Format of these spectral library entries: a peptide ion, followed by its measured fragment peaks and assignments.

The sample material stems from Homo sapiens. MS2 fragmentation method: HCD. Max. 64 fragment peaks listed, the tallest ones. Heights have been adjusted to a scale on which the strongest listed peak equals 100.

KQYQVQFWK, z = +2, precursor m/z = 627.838
(101.072 10) immonium Q
(101.108 3) a1
(110.072 3)
(112.088 3)
(120.081 27) immonium F
(129.102 100) y1-H2O
(130.087 18) y1-NH3
(131.118 4)
(133.061 3)
(136.076 11) immonium Y
(143.118 17)
(147.113 26) y1
(157.133 3)
(159.092 31) immonium W
(159.112 3)
(171.112 6)
(173.128 3)
(185.165 3)
(207.113 11)
(212.139 6)
(213.160 3)
(222.124 6)
(228.134 3) int QV
(235.108 10)
(239.150 13) b2-H2O
(240.133 17) b2-NH3
(242.151 9)
(257.161 7) b2
(263.103 4)
(284.198 8)
(288.172 3)
(292.129 9) int QY
(306.159 3)
(316.165 3) y2-NH3
(333.194 20) y2
(403.159 7)
(443.258 3)
(459.266 4)
(480.262 16) y3
(502.230 3)
(543.363 3)
(554.785 4) b8++
(558.336 4)
(561.285 3) int VQFW
(591.297 9) y4-NH3
(608.317 14) y4
(614.399 17)
(619.323 14) precursor-NH3++
(647.352 3) b5
(666.331 3)
(707.389 12) y5
(775.403 8) b6
(786.444 7)
(818.424 3) y6-NH3
(835.447 10) y6
(855.530 7)
(877.463 3)
(905.460 7) b7-NH3
(922.475 9) b7
(956.541 3)
(998.508 46) y7
(1109.553 15) y8-NH3
(1110.529 10)
(1126.570 21) y8
Probability: 0.99

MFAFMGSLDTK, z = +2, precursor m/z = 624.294
(113.218 2)
(120.081 24) immonium F
(129.103 4) y1-H2O
(131.555 2)
(131.960 2)
(132.081 3)
(145.244 2)
(147.113 2) y1
(148.759 2)
(184.232 3)
(187.144 4)
(191.118 7) int FA-CO
(200.802 3)
(203.119 3)
(206.100 25)
(219.113 12) int FA
(248.161 25) y2
(251.121 100) a2
(279.116 43) b2
(284.010 3)
(350.153 43) b3
(363.185 6) y3
(373.172 4) int GSLD
(469.225 5)
(476.269 5) y4
(504.211 7)
(563.307 4) y5
(620.326 42) y6
(722.320 4)
(751.364 45) y7
(898.439 33) y8
(969.470 49) y9
(1116.542 14) y10
Probability: 0.99

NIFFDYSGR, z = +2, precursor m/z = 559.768
(110.071 3)
(112.087 2) immonium R-NH3
(115.050 1)
(115.087 1)
(120.081 30) immonium F
(129.102 2)
(133.043 2)
(136.076 6) immonium Y
(141.102 9)
(143.118 1)
(147.113 2)
(155.118 17)
(158.092 6) y1-NH3
(159.076 1)
(175.119 8) y1
(183.113 16)
(200.139 100) a2
(215.114 3) y2-NH3
(223.108 1) int YS-CO
(228.134 16) b2
(232.140 3) y2
(233.165 2)
(251.103 3) int YS
(263.103 3) int FD
(267.149 7) int FF-CO
(271.144 2)
(279.098 1) int DY
(295.144 3) int FF
(302.146 5) y3-NH3
(303.112 1)
(316.166 2)
(319.173 5) y3
(341.150 1)
(357.192 1) b3-H2O
(366.130 2) int DYS
(375.203 3) b3
(410.171 10) int FFD
(426.165 1) int FDY
(451.194 2)
(464.226 2) y4-H2O
(465.210 3) y4-NH3
(475.231 1)
(482.236 44) y4
(545.239 2)
(580.236 3) y5-NH3
(597.263 20) y5
(702.394 4)
(726.323 1) y6-H2O
(727.304 2) y6-NH3
(744.331 32) y6
(873.390 2) y7-H2O
(874.376 3) y7-NH3
(891.401 69) y7
(901.385 2)
(1014.469 8)
Probability: 0.99

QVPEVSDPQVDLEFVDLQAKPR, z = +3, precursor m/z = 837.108
(115.088 3)
(120.082 7) immonium F
(129.067 5)
(138.092 27)
(155.119 18)
(175.121 9) y1
(182.130 41)
(183.114 89)
(183.131 4)
(199.109 42) int PE-CO
(200.141 99) a2
(201.125 7) int EV-CO
(210.125 21) b2-H2O
(211.109 9) b2-NH3
(226.120 25) int PQ
(227.104 100) int PE
(228.136 23) b2
(229.120 5) int EV
(272.174 45) y2
(298.178 13)
(308.163 7) b3-NH3
(325.189 13) b3
(326.172 32) int VPE
(358.163 3) int DLE
(395.196 5)
(400.270 13) y3
(413.207 6) int PEVS
(437.207 3) b4-NH3
(440.218 26) int DPQV
(471.306 26) y4
(510.225 14)
(527.251 6)
(528.234 59) int PEVSD
(535.290 3) b5-H2O
(553.301 6) b5
(599.365 16) y5
(682.345 6) int PQVDLE
(712.452 48) y6
(737.351 12) b7-H2O
(753.347 11)
(755.367 2) b7
(827.478 43) y7
(852.416 7) b8
(877.981 32) y15++
(926.547 25) y8
(927.562 12)
(935.492 5) y16++
(967.451 12)
(979.009 11) y17++
(1028.554 10) y18++
(1029.537 4)
(1043.507 8)
(1073.616 38) y9
(1141.594 17) y20++
(1185.643 3) y10-NH3
(1202.663 20) y10
(1209.575 3)
(1210.607 3)
(1315.743 15) y11
(1430.780 27) y12
(1529.845 9) y13
(1571.752 3)
(1754.965 17) y15
(1755.958 21) y15 isotope
Probability: 0.99